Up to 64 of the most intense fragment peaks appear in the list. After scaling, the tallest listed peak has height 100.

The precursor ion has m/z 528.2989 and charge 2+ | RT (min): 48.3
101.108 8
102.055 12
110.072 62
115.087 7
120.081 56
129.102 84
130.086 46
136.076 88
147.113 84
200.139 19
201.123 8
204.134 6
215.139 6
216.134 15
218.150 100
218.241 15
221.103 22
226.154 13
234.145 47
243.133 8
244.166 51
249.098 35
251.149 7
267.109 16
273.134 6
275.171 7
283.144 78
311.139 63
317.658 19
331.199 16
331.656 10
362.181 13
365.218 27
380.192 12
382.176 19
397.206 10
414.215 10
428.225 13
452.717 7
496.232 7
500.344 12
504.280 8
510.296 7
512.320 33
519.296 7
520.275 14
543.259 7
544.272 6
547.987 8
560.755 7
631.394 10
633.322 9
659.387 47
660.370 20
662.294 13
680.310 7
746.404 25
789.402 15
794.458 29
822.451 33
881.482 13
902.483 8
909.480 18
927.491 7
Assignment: RILEFYSK (confidence 99%)
Precursor mass error: +2.0 ppm; Share of listed intensity explained: 43%
Marked peaks:
101.108 8 immonium K
102.055 12 immonium E
110.072 62 ?
115.087 7 ?
120.081 56 immonium F
129.102 84 y_1-H2O+
130.086 46 y_1-NH3+
136.076 88 immonium Y
147.113 84 y_1+
200.139 19 ?
201.123 8 ?
204.134 6 ?
215.139 6 ?
216.134 15 y_2-H2O+
218.150 100 ?
218.241 15 ?
221.103 22 ?
226.154 13 ?
234.145 47 y_2+
243.133 8 ?
244.166 51 ?
249.098 35 ?
251.149 7 ?
267.109 16 ?
273.134 6 ?
275.171 7 ?
283.144 78 ?
311.139 63 ?
317.658 19 ?
331.199 16 ?
331.656 10 ?
362.181 13 ?
365.218 27 ?
380.192 12 ?
382.176 19 ?
397.206 10 y_3+
414.215 10 ?
428.225 13 ?
452.717 7 ?
496.232 7 ?
500.344 12 ?
504.280 8 ?
510.296 7 ?
512.320 33 b_4+
519.296 7 precursor-H2O++
520.275 14 ?
543.259 7 ?
544.272 6 y_4+
547.987 8 ?
560.755 7 ?
631.394 10 a_5+
633.322 9 ?
659.387 47 b_5+
660.370 20 ?
662.294 13 ?
680.310 7 ?
746.404 25 ?
789.402 15 ?
794.458 29 a_6+
822.451 33 b_6+
881.482 13 y_7-H2O+
902.483 8 ?
909.480 18 b_7+
927.491 7 ?
Looks chimeric with: EHLYHLESELSPK, 3+, precursor 527.93. Ions: y_2+ 244.166, b_2+ 267.109, y_3+ 331.199, b_3+ 380.192, b_4+ 543.259, b_5+ 680.310, y_7+ 789.402, y_8+ 902.483

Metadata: Taxonomy: Mus musculus. For digestion, trypsin was used. Spectra from Q Exactive HF, fragmentation method HCD.